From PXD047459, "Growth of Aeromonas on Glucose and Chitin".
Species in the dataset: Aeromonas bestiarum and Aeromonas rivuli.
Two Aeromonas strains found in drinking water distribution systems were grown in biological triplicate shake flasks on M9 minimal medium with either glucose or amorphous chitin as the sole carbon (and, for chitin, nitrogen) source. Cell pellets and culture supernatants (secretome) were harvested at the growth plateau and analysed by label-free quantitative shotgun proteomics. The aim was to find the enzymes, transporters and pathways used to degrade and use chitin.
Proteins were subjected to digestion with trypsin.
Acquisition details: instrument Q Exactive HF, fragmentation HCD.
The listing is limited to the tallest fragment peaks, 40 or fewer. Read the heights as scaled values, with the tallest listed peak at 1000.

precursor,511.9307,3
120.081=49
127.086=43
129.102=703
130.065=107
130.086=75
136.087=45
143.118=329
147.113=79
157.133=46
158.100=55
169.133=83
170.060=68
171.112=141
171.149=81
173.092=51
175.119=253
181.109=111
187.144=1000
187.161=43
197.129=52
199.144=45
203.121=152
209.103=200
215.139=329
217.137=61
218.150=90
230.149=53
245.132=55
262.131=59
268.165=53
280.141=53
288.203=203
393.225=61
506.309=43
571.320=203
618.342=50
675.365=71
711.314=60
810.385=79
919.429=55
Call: VATIMVDEGPSMKR
Confidence in the match: 90%
Could also be: none
Calculated monoisotopic mass: 1532.7691 Da
Intensity explained: 17%
Bonds covered: 5 of 13
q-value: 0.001
Residues the ladder does not order: V1-A2, T3-V6, D7-E8, P10-K13
Peak identities:
m/z 175.119: y_1
m/z 618.342: y_5
m/z 675.365: y_6
m/z 919.429: y_8
m/z 171.112: b_2
m/z 143.118: a_2